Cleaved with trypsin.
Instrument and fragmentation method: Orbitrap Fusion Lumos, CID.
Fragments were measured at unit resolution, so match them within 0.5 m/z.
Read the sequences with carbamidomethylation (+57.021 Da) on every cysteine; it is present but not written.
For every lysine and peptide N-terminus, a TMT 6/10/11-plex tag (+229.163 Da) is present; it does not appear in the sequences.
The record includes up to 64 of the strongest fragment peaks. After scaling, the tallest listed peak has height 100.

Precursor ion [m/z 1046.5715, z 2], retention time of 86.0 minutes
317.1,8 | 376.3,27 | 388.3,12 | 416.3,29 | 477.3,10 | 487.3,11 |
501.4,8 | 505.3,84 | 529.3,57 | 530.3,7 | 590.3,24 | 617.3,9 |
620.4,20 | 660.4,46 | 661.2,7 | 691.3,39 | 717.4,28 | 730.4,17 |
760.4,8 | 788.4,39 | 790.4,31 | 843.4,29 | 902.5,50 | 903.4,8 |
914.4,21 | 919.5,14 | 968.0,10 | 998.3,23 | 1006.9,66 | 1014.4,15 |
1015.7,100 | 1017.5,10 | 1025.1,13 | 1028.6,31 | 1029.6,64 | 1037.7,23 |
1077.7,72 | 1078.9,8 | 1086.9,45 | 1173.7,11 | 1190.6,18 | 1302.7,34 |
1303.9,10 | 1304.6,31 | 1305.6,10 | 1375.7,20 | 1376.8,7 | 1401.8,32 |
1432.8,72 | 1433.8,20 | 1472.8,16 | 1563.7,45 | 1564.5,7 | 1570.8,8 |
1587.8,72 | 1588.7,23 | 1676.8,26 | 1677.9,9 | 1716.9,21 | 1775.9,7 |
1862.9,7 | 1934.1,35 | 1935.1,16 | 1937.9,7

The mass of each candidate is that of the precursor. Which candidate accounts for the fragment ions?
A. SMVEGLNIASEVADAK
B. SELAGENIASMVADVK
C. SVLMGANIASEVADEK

C
For the b and y ions, the match counts are 4 for A, 7 for B and 30 for C.

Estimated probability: 0.99
Assignments: b8 = 1015.7; y2 = 505.3; y8 = 1077.7; b14 = 1587.8; y12 = 1432.8; b3 = 529.3; b7 = 902.5; b4 = 660.4; y13 = 1563.7; b6 = 788.4; y4 = 691.3; b11 = 1302.7; b12 = 1401.8; y5 = 790.4; y10 = 1304.6; b2 = 416.3; b5 = 717.4; y1 = 376.3; y14 = 1676.8; b14 M+1 = 1588.7; prec-H2O(2+) = 1037.7; b15 = 1716.9; y3 = 620.4; y11 = 1375.7; y12 M+1 = 1433.8; y9 = 1190.6; b13 = 1472.8; y6 = 919.5; a2 = 388.3; b10 = 1173.7; y2-H2O = 487.3; y10 M+1 = 1305.6; b11 M+1 = 1303.9; y14 M+1 = 1677.9; b7 M+1 = 903.4; a3 = 501.4; a6 = 760.4; b1 = 317.1; b14-NH3 = 1570.8; y15 = 1775.9; b4 M+1 = 661.2; y11 M+1 = 1376.8